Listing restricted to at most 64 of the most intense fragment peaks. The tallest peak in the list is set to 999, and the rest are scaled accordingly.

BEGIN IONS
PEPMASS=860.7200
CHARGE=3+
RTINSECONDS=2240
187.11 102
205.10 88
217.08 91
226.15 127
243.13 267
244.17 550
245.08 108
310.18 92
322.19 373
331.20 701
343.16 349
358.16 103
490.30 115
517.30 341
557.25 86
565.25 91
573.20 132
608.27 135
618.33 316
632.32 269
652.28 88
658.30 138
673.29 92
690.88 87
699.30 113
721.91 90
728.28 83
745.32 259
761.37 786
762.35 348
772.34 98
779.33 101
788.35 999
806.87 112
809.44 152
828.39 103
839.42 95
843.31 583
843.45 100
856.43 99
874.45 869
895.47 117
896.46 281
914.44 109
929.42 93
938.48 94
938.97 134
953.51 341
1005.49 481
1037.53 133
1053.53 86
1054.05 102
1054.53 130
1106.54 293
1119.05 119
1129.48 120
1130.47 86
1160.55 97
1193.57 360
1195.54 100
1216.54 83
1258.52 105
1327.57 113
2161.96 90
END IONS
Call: (carb)-SKDHFGLEGDEESTMLEDSVSPK (confidence 99%)
Molecular formula: C107H166N28O44S
Monoisotopic mass: 2579.1333 Da
Bond coverage: 14 of 22
Organism: Homo sapiens
Neutral mass: 2579.138 Da
Assignments: y8 = 874.45 | y7 = 761.37 | y3 = 331.20 | y2 = 244.17 | y9 = 1005.49 | y11 = 1193.57 | y5 = 517.30 | y10 = 1106.54 | y6 = 632.32 | b5 = 658.30 | y2-H2O = 226.15 | b10 = 1129.48 | internal-DE = 245.08 | b11 = 1258.52 | b7 = 828.39 | b6++ = 358.16 | internal-SV = 187.11 | b14-H2O++ = 779.33 | y8-H2O = 856.43 | b10++ = 565.25 | internal-ES = 217.08 | internal-FG = 205.10 | y22-H2O++ = 1216.54

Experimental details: The material is from Homo sapiens. Conditions of this sample: material: lung tissue; clinical group: lung squamous cell carcinoma tumor; method: label-free LC-MS/MS, Q Exactive, basic reversed-phase fractionation; fraction: bRPLC fraction 02. Protease used: trypsin. Fragmentation: HCD.